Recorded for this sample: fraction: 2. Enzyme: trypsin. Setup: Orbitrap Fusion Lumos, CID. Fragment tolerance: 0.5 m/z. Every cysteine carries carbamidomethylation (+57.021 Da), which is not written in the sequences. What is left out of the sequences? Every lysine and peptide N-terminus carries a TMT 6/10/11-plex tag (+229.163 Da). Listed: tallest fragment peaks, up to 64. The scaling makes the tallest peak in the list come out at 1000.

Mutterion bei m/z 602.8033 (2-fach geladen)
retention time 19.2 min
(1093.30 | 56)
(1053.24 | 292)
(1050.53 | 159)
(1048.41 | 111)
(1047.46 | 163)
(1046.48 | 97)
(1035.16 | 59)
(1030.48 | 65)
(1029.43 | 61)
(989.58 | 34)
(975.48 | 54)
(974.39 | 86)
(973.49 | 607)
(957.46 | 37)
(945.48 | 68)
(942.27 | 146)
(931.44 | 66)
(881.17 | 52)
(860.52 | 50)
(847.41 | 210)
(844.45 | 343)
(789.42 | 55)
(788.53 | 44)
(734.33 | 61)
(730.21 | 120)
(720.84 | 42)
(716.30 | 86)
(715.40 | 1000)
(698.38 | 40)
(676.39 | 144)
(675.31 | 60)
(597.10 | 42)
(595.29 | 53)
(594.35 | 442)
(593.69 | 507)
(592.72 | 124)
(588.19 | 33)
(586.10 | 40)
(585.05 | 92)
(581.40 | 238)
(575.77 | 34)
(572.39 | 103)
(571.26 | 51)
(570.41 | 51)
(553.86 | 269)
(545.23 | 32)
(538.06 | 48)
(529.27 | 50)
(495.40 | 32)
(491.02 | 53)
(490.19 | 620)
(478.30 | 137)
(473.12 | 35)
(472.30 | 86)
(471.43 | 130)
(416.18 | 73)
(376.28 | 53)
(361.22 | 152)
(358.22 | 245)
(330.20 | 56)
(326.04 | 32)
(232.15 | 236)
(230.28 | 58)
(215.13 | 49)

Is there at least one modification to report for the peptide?
Modifications to report: none.

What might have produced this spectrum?
QLEDEEGR - 0.99

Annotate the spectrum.
232.15 = y2 +GR, 361.22 = y3 +E, 490.19 = y4 +E, 734.33 = y6 +ED, 847.41 = y7 +L, 358.22 = b1 +Q, 471.43 = b2 +L, 715.40 = b4 +ED, 844.45 = b5 +E, 973.49 = b6 +E, 1030.48 = b7 +G, 215.13 = y2-17, 588.19 = y5-17, 698.38 = b4-17, 330.20 = a1, 572.39 = a3, 945.48 = a6, 593.69 = prec-18^2+, 491.02 = y4 iso1, 974.39 = b6 iso1